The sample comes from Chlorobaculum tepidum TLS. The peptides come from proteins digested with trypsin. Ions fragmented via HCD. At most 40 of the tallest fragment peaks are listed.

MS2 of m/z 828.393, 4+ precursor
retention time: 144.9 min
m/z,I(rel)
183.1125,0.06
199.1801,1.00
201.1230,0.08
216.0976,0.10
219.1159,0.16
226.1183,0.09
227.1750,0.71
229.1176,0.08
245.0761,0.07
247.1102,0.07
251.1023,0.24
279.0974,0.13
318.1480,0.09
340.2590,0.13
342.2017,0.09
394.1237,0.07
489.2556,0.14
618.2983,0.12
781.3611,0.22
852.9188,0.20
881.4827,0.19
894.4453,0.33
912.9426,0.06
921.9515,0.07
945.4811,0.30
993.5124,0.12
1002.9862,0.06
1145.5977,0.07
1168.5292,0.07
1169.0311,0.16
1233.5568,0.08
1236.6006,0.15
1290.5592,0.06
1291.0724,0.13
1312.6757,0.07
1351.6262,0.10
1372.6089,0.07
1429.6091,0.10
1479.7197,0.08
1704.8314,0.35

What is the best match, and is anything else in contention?
IILLDYDESEDYHPQKDNEVLYEWQR [99%]

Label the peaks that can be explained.
- a2, 199.18
- int LD-CO, 201.12
- int PQ, 226.12
- b2, 227.18
- int LD, 229.12
- int DE, 245.08
- int DY-CO, 251.10
- int DY, 279.10
- b3, 340.26
- int LLD, 342.20
- int DYD, 394.12
- y3, 489.26
- y4, 618.30
- y5, 781.36
- y13(2+), 852.92
- y6, 894.45
- y14-NH3(2+), 912.94
- y7, 993.51
- y15(2+), 1002.99
- y18(2+), 1168.53
- y18(2+) iso1, 1169.03
- y9, 1236.60
- y20(2+), 1290.56
- y10, 1351.63
- y22(2+), 1429.61
- y11, 1479.72
- y13, 1704.83